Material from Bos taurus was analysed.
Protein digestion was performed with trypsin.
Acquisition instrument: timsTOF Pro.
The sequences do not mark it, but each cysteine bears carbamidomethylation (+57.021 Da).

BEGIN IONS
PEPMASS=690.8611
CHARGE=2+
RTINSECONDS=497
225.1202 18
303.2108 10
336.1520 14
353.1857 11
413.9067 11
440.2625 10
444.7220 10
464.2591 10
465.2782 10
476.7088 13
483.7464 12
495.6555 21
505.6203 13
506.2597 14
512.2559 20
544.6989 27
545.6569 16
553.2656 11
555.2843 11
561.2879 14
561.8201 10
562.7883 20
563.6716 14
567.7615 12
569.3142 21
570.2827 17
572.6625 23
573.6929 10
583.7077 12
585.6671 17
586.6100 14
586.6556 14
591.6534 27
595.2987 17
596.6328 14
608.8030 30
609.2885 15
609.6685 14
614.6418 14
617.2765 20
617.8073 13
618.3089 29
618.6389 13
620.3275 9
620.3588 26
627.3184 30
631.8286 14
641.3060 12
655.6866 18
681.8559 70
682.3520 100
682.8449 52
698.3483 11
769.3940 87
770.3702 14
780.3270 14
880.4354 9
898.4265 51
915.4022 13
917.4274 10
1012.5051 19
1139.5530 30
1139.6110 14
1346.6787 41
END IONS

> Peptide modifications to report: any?
No.

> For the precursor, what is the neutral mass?
In daltons, 1379.708, from (m/z − 1.00728) × 2.

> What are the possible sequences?
1. QLQLEAEEHRK (0.99)

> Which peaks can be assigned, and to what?
225.1202 b2-NH3+
303.2108 y2+
353.1857 b3-NH3+
440.2625 y3+
465.2782 b4-H2O+
506.2597 y8++
561.2879 y9-H2O++
569.3142 y4+
570.2827 y9++
595.2987 b5-NH3+
608.8030 b10-H2O++
609.2885 b10-NH3++
617.8073 b10++
618.3089 y10-NH3++
681.8559 parent-H2O++
682.3520 parent-NH3++
698.3483 y5+
769.3940 y6+
880.4354 y7-H2O+
898.4265 y7+
1139.5530 y9+

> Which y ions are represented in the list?
y2, y3, y4, y5, y6, y7, y8 and y9.